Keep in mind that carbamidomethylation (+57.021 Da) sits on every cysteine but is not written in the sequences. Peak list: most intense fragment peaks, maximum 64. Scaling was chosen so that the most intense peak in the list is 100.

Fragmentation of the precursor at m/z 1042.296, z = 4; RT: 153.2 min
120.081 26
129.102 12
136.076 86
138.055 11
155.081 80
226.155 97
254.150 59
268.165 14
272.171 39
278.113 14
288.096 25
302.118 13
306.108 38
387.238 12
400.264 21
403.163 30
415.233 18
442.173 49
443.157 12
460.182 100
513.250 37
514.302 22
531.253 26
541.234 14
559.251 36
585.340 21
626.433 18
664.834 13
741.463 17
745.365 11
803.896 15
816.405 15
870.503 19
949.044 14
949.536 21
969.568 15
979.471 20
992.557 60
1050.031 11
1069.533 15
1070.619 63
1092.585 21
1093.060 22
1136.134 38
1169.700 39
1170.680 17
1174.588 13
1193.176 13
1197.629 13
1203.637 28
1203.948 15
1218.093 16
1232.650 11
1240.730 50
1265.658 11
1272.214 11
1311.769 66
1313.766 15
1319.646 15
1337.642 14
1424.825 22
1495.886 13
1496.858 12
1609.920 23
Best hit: [+27.9949]-NYPGVPGLFVACAYSGTLSTVSSSINALAAVTVEDLIKPR (probable)
Modifications: formylation on the N-terminus | Explained intensity: 74% | Bond coverage: 20 of 39 | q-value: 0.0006 | Protein match: Sodium-coupled monocarboxylate transporter 1 (Slc5a8, Q8BYF6) | Residues: 333-372 | Precursor neutral mass: 4165.155 Da | Stretches of unproven order: N1-Y2, P6-L18, S19-V21, S23-I25, P39-R40
Explained peaks:
272.17,y2
400.26,y3
626.43,y5
741.46,y6
870.50,y7
969.57,y8
1070.62,y9
1169.70,y10
585.34,y10²⁺
1240.73,y11
1311.77,y12
1424.83,y13
1495.89,y14
1609.92,y15
949.04,y18²⁺
992.56,y19²⁺
1136.13,y22²⁺
306.11,b2
403.16,b3
460.18,b4
559.25,b5
288.10,b2-H2O
442.17,b4-H2O
443.16,b4-NH3
541.23,b5-H2O
278.11,a2
531.25,a5
155.08,int. PG
226.16,int. KP
254.15,int. PGV
268.17,int. PGL
415.23,int. PGLF
514.30,int. PGLFV
120.08,immonium F
136.08,immonium Y

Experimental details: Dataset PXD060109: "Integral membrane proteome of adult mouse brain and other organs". Taxonomy: Mus musculus. Sample conditions: genotype: wild type; material: kidney; extract: integral membrane fraction (carbonate-extracted); time: adult. Proteolysis was carried out with trypsin.